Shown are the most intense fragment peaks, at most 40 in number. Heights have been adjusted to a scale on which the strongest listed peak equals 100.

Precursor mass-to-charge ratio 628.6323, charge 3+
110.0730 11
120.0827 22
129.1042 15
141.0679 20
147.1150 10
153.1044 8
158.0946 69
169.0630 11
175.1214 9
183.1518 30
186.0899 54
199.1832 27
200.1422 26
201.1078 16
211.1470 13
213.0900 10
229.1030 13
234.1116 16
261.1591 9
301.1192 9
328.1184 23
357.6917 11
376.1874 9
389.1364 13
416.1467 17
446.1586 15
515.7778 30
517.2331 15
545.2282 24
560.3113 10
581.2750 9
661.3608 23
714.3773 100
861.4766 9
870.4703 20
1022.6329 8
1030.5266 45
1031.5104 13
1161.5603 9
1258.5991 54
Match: NADDPIPMC[Carbamidomethyl]GVPYHAAR - 99%
Modifications: carbamidomethylation on C9
Molecular formula: C80H122N24O25S2
Calculated mass: 1882.8454 Da
Mass error: +15.7 ppm
Explained intensity: 62%
Backbone bonds with an ion: 8 of 16
From protein: DNA mismatch repair protein MutS (mutS, A0AAW8R8V5)
Order not shown by the fragments: N1-A2, P5-I6, M8-C9, G10-V11, P12-A16
Annotated peaks: imm H = 110.07 | a2 = 158.09 | b2-NH3 = 169.06 | y1 = 175.12 | PI-CO internal = 183.15 | b2 = 186.09 | PM-CO internal = 201.11 | PI internal = 211.15 | DP internal = 213.09 | PM internal = 229.10 | b3 = 301.12 | DDP internal = 328.12 | y6++ = 357.69 | PMC[Carbamidomethyl] internal = 389.14 | b4 = 416.15 | PMC[Carbamidomethyl]G internal = 446.16 | PMC[Carbamidomethyl]GV internal = 545.23 | y10++ = 581.28 | y6 = 714.38 | y8 = 870.47 | y11 = 1258.60
Looks chimeric with: LISC[Carbamidomethyl]HLGNGASITAIDGGK (3+), giving y1 = 147.12 | y3 = 261.16 | y4 = 376.19 | y6 = 560.31 | y7 = 661.36 | y9 = 861.48

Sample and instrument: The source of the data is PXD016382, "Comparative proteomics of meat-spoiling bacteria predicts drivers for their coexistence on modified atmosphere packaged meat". Sample details: material: bacterial cells; medium: meat simulation medium; time: exponential growth phase. The enzyme used for digestion was trypsin. Instrument used: Q Exactive HF-X. Fragmentation used: HCD.